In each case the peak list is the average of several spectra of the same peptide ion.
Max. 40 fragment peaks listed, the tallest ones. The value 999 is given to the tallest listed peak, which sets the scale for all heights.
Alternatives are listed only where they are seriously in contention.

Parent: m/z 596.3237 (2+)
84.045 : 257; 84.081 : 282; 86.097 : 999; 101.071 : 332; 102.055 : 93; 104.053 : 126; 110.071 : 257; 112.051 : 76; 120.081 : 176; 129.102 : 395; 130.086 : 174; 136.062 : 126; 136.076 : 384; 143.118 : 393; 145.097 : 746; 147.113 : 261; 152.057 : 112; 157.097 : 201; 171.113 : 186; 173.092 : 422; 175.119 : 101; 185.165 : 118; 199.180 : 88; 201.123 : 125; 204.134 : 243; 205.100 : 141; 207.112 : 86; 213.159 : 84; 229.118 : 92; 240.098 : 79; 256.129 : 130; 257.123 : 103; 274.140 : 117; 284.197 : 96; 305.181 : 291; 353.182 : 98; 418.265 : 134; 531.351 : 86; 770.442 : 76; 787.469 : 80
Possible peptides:
1. TATMQQLLTGK [confident]
Modified residues: none
Elemental formula: C50H90N14O17S
Calculated monoisotopic mass: 1190.6329 Da
Matched intensity: 63%
Peak identities: [(84.045, "imm(Q-NH3)"), (84.081, "imm(K-NH3)"), (86.097, "imm(L/I)"), (101.071, "imm(Q)"), (104.053, "imm(M)"), (129.102, "y1-H2O"), (130.086, "y1-NH3"), (145.097, "a2"), (147.113, "y1"), (173.092, "b2"), (204.134, "y2"), (256.129, "b3-H2O"), (257.123, "internal QQ"), (274.140, "b3"), (305.181, "y3"), (418.265, "y4"), (531.351, "y5"), (770.442, "y7-NH3"), (787.469, "y7")]

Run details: The sample was obtained from Escherichia coli. Fragmentation method: HCD.